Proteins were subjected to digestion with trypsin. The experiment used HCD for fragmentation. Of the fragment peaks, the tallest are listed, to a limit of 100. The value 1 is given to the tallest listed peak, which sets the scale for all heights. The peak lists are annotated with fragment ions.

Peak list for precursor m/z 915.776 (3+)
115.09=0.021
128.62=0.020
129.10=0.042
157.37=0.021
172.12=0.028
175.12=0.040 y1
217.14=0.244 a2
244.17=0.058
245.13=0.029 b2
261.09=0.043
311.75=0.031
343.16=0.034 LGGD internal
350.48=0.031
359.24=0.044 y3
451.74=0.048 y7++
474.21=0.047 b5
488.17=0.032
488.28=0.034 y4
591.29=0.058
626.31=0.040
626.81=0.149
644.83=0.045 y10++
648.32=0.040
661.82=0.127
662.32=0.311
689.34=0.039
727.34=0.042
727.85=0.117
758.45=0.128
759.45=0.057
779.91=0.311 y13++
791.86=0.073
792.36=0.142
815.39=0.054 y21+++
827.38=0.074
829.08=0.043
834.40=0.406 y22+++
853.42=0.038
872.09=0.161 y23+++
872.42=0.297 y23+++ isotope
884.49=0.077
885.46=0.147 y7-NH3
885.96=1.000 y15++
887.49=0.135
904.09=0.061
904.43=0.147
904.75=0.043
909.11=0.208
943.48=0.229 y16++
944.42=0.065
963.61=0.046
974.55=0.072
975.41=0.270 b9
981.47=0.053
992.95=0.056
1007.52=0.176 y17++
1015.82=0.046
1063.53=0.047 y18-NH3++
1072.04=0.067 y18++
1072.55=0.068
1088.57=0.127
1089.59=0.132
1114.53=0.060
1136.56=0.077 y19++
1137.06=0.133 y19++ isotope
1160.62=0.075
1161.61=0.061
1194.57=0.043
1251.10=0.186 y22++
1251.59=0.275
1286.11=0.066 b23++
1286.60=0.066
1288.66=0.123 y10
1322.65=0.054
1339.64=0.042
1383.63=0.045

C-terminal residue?
Arginine, symbol R.

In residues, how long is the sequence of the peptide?
Residues: 24.

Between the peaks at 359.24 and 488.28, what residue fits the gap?
The step is 129.04; glutamate (E) has residue mass 129.04 and matches it.

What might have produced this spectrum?
MLGGDEEKDPDAAKKEEERQ(deam)EALR, almost certain, 99%